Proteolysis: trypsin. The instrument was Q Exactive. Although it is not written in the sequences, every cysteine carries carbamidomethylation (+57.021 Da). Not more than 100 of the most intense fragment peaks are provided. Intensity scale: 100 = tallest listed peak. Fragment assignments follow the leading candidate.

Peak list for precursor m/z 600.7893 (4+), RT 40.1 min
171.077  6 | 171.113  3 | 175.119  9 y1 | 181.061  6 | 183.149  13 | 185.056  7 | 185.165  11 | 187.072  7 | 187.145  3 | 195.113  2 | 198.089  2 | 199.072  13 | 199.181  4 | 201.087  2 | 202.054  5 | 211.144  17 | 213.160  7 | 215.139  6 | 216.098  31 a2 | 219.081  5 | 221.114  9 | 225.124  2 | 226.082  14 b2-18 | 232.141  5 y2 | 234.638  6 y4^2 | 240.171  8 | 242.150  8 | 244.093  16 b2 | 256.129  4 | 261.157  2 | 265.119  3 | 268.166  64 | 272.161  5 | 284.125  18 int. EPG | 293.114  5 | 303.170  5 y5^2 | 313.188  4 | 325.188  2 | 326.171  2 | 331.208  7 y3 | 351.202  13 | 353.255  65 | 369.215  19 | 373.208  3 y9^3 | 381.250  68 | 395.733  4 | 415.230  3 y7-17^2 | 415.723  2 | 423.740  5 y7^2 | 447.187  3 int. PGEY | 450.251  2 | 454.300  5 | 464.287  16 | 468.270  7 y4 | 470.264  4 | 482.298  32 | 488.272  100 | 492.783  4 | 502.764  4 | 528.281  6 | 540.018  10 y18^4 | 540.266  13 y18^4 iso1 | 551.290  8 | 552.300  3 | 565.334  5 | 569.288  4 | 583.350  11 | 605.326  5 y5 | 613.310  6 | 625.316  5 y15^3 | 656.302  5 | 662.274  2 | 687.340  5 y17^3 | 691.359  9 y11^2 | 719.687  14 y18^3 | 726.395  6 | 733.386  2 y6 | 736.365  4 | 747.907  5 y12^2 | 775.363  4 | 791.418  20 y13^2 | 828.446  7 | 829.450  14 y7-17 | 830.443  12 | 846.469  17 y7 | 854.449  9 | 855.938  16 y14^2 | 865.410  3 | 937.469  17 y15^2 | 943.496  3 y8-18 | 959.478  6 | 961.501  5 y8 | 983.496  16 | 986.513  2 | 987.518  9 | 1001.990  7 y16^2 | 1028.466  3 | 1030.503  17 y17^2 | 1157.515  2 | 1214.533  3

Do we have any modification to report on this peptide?
No modifications to list.

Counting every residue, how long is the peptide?
Residue count: 20.

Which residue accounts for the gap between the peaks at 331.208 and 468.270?
Observed difference: 137.062. Matching residue: histidine (H). Residue mass: 137.059.

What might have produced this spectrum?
{"NEPGEYESITYRDLQHHVGR": "very high, 99%"}